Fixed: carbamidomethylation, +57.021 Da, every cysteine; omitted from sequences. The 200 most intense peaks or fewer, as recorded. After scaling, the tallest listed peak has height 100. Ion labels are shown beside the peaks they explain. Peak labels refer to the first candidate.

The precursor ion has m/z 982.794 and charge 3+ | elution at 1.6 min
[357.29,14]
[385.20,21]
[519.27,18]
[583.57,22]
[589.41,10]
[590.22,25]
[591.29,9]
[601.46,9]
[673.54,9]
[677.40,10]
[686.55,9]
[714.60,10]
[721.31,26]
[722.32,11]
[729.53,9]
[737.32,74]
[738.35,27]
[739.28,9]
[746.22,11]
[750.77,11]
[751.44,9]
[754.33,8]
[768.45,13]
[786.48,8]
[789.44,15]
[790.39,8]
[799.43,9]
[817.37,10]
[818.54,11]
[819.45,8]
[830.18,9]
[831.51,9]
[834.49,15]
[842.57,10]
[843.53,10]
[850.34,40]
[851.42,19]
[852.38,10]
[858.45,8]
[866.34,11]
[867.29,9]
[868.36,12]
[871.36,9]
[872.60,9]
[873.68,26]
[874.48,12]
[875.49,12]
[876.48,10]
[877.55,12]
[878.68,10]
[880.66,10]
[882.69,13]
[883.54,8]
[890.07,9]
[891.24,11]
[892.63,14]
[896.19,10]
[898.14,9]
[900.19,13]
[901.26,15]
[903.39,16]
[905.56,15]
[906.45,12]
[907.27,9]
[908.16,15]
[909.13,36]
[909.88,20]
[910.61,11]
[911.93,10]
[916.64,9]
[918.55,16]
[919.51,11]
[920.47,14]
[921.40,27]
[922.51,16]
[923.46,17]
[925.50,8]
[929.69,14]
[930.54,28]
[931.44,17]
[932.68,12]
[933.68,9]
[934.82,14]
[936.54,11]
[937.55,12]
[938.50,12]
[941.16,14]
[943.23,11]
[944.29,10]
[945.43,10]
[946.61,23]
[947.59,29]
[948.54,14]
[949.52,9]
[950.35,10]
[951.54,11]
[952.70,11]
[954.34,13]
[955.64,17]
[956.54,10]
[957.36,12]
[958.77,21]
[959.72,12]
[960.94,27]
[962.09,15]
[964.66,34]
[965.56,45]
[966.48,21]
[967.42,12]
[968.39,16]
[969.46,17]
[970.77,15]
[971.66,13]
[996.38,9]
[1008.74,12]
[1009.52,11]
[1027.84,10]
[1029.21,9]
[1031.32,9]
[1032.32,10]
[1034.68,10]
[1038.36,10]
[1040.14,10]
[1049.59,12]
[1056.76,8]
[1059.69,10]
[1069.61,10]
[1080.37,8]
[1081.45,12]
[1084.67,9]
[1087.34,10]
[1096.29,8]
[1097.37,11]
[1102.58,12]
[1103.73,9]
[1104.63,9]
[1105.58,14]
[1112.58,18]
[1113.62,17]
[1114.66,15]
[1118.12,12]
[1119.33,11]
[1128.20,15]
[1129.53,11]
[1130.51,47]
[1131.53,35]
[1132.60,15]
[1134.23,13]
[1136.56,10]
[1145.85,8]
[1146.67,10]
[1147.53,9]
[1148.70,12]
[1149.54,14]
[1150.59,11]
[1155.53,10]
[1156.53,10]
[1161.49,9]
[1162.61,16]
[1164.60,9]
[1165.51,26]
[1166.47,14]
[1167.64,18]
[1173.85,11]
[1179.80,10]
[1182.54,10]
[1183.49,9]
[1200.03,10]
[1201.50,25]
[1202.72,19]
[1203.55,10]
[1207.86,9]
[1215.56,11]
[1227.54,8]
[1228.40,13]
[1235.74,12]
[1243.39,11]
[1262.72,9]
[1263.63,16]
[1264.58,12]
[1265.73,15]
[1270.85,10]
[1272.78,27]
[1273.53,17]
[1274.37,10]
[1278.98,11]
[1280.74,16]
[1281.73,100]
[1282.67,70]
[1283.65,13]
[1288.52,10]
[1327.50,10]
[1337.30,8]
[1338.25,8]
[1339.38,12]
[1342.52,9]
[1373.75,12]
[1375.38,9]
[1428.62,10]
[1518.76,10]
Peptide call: no reliable match
Precursor neutral mass: 2945.360 Da

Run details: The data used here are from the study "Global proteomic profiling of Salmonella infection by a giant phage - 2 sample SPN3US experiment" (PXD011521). The proteins underwent trypsin digestion. MS instrument: LTQ Orbitrap Velos. Fragment m/z values are accurate only to about 0.5.